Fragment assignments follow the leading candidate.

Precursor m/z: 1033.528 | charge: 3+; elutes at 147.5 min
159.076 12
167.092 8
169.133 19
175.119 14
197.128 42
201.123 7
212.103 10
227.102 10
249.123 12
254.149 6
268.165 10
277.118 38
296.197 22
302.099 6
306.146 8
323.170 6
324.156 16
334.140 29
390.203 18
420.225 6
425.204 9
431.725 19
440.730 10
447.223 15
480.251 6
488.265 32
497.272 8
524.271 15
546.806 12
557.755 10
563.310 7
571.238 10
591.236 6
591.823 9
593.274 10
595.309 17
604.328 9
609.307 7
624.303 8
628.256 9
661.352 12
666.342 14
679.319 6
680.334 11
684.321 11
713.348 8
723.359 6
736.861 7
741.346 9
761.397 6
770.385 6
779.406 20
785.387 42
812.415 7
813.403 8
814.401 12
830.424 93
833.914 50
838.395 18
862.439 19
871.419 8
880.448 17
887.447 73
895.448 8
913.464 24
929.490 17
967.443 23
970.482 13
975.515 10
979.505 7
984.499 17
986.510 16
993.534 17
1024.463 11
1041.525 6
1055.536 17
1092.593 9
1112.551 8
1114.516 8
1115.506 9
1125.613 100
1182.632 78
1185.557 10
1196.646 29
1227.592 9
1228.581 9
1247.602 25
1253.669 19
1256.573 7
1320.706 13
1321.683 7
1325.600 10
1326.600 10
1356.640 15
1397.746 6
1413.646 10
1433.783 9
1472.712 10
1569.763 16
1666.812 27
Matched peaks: no assignments
Best match: no confident match

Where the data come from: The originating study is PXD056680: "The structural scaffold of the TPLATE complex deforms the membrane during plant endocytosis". The sample is from Arabidopsis thaliana. The protein sample was treated with trypsin for digestion.